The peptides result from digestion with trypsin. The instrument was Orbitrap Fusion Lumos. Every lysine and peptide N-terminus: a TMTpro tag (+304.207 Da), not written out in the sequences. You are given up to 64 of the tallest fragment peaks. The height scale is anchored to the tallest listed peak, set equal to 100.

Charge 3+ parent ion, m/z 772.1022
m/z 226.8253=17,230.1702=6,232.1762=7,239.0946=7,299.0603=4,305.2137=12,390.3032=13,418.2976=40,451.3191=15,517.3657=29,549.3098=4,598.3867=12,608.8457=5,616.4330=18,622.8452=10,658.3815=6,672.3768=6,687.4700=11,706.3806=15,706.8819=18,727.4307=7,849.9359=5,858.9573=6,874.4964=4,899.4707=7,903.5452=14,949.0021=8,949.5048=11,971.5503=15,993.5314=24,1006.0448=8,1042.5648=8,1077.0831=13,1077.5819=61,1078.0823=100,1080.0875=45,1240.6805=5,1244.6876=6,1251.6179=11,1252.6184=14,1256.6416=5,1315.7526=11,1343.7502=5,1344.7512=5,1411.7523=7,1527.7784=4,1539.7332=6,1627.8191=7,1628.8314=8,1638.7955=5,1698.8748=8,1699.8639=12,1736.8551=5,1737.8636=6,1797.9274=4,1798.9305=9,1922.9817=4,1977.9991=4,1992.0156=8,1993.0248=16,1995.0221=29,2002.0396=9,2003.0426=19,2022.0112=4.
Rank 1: no confident match
Precursor neutral mass: 2313.285 Da